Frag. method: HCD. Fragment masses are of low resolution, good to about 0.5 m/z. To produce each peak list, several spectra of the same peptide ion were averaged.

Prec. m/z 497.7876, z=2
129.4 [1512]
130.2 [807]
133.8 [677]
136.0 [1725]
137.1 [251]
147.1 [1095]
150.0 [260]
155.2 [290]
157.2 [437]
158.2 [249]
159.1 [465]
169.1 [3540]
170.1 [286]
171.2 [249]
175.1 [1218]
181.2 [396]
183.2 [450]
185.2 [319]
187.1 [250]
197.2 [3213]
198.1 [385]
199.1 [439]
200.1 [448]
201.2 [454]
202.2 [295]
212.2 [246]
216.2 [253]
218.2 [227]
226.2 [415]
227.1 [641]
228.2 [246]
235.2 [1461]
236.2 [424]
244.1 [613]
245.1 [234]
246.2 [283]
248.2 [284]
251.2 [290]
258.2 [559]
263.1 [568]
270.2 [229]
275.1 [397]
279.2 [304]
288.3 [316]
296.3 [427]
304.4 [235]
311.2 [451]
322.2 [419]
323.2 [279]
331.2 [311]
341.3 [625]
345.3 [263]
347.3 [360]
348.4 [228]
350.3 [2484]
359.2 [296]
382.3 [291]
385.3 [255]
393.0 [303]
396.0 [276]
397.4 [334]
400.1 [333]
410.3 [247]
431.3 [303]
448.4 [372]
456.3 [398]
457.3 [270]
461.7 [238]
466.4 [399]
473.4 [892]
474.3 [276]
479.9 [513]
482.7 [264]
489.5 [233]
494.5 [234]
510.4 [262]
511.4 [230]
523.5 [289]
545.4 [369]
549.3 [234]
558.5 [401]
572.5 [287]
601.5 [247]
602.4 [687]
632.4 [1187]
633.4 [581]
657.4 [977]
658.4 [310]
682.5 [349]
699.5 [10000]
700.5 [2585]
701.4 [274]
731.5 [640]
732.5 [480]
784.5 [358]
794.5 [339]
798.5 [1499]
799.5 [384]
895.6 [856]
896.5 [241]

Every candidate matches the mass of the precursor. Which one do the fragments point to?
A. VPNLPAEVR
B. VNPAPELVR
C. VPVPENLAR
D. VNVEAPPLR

Answer: C

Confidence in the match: 0.99
Peak identities: y1-H2O+ at 157.2; a2+ at 169.1; y1+ at 175.1; b2+ at 197.2; y2+ at 246.2; b3+ at 296.3; y6++ at 350.3; y4+ at 473.4; y4+ isotope at 474.3; y5+ at 602.4; y6+ at 699.5; y6+ isotope at 700.5; b7-H2O+ at 731.5; y7+ at 798.5; y7+ isotope at 799.5; y8+ at 895.6; y8+ isotope at 896.5